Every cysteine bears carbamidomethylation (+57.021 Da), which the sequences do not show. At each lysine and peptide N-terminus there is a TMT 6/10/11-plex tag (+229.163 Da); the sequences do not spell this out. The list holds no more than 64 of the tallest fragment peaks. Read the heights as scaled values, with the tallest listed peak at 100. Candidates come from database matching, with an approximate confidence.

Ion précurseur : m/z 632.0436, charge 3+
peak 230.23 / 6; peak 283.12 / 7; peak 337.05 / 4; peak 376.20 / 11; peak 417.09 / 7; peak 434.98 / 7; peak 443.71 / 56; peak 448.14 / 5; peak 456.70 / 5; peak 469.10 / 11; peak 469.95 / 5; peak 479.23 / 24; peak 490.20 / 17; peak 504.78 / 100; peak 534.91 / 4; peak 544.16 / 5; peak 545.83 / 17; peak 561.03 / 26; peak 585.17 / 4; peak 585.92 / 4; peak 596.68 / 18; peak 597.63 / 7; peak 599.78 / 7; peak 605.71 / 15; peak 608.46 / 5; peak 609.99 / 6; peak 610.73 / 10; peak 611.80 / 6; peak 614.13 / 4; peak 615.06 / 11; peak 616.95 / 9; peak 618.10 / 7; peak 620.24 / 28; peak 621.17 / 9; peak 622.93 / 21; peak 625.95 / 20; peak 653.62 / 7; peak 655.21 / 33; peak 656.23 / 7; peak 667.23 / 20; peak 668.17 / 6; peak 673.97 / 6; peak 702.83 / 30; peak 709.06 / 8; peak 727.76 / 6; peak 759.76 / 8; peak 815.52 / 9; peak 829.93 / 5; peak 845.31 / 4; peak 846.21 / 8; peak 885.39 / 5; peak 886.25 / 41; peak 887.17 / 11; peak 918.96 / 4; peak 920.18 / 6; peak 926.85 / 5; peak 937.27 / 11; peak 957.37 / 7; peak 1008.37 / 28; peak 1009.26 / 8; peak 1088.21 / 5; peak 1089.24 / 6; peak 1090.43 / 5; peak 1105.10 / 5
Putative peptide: ALLQPGQAPDIANK
Posterior probability: 99%
Could also be: none
Elemental formula: C79[13C]8H146N20[15N]2O24; Theoretical neutral mass: 1893.1089 Da; Bond coverage: 7 of 13; Protein match: Protein phosphatase Slingshot homolog 2 (Ssh2, Q5SW75); Measured neutral mass: 1893.109 Da
Assignments:
  376.20 y(1)
  490.20 y(2)
  561.03 y(3)
  886.25 y(6)
  443.71 y(6)(2+)
  957.37 y(7)
  479.23 y(7)(2+)
  620.24 y(10)(2+)
  655.21 b(4)
  937.27 b(7)
  469.10 b(7)(2+)
  1008.37 b(8)
  504.78 b(8)(2+)
  610.73 b(10)(2+)
  667.23 b(11)(2+)
  702.83 b(12)(2+)
  759.76 b(13)(2+)
  625.95 precursor-H2O(3+)
  887.17 y(6) iso1
  1009.26 b(8) iso1

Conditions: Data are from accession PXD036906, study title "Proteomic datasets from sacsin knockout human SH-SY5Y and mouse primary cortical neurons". The biological material was derived from Mus musculus. The digest was prepared with trypsin. The technique used to fragment the peptides was CID. The fragment scans are low resolution (about ±0.5 m/z).